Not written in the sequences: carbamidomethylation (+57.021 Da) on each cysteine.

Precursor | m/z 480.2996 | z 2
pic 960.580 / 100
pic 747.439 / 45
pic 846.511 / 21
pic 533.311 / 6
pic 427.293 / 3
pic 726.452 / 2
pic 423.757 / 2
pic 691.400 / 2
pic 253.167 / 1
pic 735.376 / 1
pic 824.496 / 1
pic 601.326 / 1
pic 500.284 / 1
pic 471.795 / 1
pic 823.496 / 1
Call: IVK(+86.04)WISK
Certainty: good, 90%
Mods: hydroxyisobutyrylation on K3
Measured neutral mass: 958.585 Da
Residues the ladder does not order: W4-I5, S6-K7
Fragment annotation: y4 at 533.311 | y5 at 747.439 | y6 at 846.511 | y6++ at 423.757 | b3 at 427.293 | b5 at 726.452 | p-NH3++ at 471.795 | int(VK(+86.04)W) at 500.284

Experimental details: Source species: Mus musculus. Kidney tissue ground in liquid nitrogen and lysed in 8 M urea with deacetylase inhibitors (NAM, TSA). Proteins reduced with DTT, alkylated with iodoacetamide and digested with trypsin. Lactyl-lysine peptides enriched, analysed by LC-MS/MS on a timsTOF Pro. Recorded for this sample: material: kidney. Digestion protease: trypsin. Analysis was carried out on timsTOF Pro. Fragment m/z values are singly charged equivalents where a charge could be assigned, and as recorded otherwise.